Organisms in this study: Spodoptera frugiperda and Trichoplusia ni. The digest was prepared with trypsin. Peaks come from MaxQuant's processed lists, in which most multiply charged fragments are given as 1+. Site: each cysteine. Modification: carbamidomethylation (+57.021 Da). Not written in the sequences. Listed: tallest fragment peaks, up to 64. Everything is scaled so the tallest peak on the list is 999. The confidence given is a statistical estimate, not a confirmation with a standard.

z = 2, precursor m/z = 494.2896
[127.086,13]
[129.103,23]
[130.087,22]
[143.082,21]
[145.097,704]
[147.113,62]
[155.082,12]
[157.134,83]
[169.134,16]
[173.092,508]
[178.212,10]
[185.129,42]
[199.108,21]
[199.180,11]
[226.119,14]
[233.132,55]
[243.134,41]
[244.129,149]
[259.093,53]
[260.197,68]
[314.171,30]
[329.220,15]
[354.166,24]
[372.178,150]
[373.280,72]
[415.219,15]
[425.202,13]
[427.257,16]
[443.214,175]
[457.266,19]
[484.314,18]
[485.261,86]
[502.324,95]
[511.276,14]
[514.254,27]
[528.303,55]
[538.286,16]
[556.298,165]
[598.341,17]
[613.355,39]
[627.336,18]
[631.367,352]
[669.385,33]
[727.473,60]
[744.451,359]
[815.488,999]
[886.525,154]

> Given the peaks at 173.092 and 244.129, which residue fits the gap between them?
The gap is 71.037, which matches alanine (A), residue mass 71.037.

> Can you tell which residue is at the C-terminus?
Lysine, symbol K.

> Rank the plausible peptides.
1. TAAIEELIK (prob. 0.99)

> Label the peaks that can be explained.
129.103 → y1-H2O
130.087 → y1-NH3
143.082 → AA internal
145.097 → a2
147.113 → y1
155.082 → b2-H2O
157.134 → AI-CO internal
173.092 → b2
185.129 → AI internal
226.119 → b3-H2O
243.134 → IE internal
244.129 → b3
259.093 → EE internal
260.197 → y2
314.171 → AIE internal
354.166 → IEE-H2O internal
372.178 → IEE internal
373.280 → y3
443.214 → AIEE internal
484.314 → y4-H2O
485.261 → IEEL internal
502.324 → y4
613.355 → y5-H2O
631.367 → y5
744.451 → y6
815.488 → y7
886.525 → y8